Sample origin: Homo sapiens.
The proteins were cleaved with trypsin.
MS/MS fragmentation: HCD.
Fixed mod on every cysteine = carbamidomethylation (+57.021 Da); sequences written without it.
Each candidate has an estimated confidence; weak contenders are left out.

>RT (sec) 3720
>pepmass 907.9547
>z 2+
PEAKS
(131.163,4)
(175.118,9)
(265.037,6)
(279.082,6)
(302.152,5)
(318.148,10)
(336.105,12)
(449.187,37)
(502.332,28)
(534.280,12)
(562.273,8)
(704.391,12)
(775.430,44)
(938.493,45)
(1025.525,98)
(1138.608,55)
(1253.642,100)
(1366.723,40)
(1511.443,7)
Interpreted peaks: 175.12 -> y1, 502.33 -> y4, 704.39 -> y6, 775.43 -> y7, 938.49 -> y8, 1025.53 -> y9, 1138.61 -> y10, 1253.64 -> y11, 1366.72 -> y12, 302.15 -> b3, 449.19 -> b4, 562.27 -> b5, 534.28 -> a5, 279.08 -> internal MM(+15.99), 336.11 -> internal GMM(+15.99)
Peptide: LGMM(+15.99)IDLSYASDTLIR
Probability: 60%
Alternatives: LGM(+15.99)MIDLSYASDTLIR (40%)
Taxon: Homo sapiens